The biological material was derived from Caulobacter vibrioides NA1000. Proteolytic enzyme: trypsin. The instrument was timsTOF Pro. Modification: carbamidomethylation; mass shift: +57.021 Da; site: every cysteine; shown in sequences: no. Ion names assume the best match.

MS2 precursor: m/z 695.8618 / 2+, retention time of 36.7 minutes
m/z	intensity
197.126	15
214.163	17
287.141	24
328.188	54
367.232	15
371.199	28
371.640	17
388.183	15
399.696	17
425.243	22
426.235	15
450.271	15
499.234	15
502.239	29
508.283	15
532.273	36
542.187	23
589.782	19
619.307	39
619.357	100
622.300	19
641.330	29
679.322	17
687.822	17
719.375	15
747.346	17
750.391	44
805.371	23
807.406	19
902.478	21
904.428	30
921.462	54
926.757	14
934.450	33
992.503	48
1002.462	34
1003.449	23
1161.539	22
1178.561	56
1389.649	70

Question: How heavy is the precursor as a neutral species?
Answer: 1389.709 Da. Working: subtract the proton mass 1.00728 from the m/z, then multiply by 2.

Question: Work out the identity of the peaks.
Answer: {"y5": 619.357, "y6": 750.391, "y7": 807.406, "y8": 921.462, "y9": 992.503, "y10++": 532.273, "y11": 1178.561, "y11++": 589.782, "b3": 328.188, "b7": 641.330, "y8-NH3": 904.428, "y11-NH3": 1161.539}

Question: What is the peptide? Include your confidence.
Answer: VLDAANGMPVTFR, 99%

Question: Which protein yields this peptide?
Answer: phosphoenolpyruvate--protein phosphotransferase (ptsP, A0A0H3C823), residues 499 to 511.